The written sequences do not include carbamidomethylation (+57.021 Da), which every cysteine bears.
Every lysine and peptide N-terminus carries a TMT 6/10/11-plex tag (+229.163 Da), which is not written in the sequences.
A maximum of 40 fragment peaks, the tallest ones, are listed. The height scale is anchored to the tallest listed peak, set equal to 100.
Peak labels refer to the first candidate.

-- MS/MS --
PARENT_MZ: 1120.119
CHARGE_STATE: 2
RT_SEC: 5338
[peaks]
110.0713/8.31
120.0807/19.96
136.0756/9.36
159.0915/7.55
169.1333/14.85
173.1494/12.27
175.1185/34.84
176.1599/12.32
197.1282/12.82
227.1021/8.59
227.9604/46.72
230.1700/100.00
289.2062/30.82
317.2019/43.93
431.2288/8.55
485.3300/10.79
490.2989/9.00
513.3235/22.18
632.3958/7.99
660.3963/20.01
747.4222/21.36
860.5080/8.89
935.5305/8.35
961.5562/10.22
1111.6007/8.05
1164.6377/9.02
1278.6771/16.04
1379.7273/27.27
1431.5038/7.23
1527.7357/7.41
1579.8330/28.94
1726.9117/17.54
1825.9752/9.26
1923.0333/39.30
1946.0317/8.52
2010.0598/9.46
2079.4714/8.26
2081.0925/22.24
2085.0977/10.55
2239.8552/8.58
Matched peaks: imm. F = 120.08, int PV-CO = 169.13, y1 = 175.12, int PV = 197.13, whole tag = 230.17, a1 = 289.21, b1 = 317.20, int PVFS = 431.23, a3 = 485.33, y4 = 490.30, b3 = 513.32, a4 = 632.40, b4 = 660.40, b5 = 747.42, b6 = 860.51, y8 = 935.53, b7 = 961.56, prec-NH3++ = 1111.60, y10 = 1164.64, y11 = 1278.68, y12 = 1379.73, b12 = 1579.83, y15 = 1726.91, y16 = 1825.98, y17 = 1923.03
Call: SPVFSLTNQTFQGLTTIR - 99%
Modifications: only the fixed ones; Monoisotopic mass: 2238.2211 Da; Cleavages seen: 12 of 17; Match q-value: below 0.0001; Protein: LD17001p (rdog, Q961D3); Protein positions: 953-970; Species: Drosophila melanogaster; Observed mass: 2238.223 Da; Order not fixed by the main ion series: Q9-T10, F11-Q12, G13-L14, T15-I17

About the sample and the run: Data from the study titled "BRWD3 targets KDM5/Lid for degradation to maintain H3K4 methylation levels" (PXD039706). Species sampled: Drosophila melanogaster. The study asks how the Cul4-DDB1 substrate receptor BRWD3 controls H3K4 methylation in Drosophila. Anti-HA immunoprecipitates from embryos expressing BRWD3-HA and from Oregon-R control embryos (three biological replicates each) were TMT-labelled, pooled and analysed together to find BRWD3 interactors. Sample conditions: material: embryos; time: 18-24 h after egg laying; extract: anti-HA immunoprecipitation; mixed conditions: BRWD3-HA IP and Oregon-R control IP, 3 replicates each. Enzyme used for proteolysis: trypsin. MS/MS on Orbitrap Fusion, fragmentation by HCD.